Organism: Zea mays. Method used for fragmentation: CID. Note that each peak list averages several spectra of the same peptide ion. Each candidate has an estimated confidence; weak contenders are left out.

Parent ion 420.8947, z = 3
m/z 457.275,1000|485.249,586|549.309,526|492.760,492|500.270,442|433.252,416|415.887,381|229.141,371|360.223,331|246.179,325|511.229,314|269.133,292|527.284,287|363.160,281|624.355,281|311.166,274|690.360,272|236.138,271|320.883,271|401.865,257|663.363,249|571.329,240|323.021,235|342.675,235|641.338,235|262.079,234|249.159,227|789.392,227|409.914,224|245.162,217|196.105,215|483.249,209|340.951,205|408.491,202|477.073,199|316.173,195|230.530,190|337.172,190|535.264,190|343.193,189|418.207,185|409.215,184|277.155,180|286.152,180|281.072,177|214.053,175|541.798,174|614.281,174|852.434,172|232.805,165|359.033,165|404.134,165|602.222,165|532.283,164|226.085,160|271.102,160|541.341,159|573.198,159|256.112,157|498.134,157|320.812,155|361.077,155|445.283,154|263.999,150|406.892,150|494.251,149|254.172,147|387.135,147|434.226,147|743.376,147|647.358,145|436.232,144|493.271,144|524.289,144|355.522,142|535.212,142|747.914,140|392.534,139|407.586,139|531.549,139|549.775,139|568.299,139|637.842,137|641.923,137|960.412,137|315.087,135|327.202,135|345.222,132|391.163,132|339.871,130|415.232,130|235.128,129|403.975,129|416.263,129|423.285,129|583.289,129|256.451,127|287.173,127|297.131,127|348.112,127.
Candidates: {"YLREQNPNVK": "almost certain, 99%"}
Monoisotopic mass: 1259.6622 Da
Bonds covered: 7 of 9
Order taken from the database: E4-Q5, V9-K10
Identified fragments: 229.141: y4(2+); 246.179: y2; 249.159: a2; 277.155: b2; 286.152: y5(2+); 311.166: int PNV; 337.172: b5-NH3(2+); 343.193: y3-NH3; 360.223: y3; 415.232: parent-NH3(3+); 433.252: b3; 457.275: y4; 492.760: y8(2+); 527.284: int LREQ; 549.309: y9(2+); 571.329: y5; 690.360: b5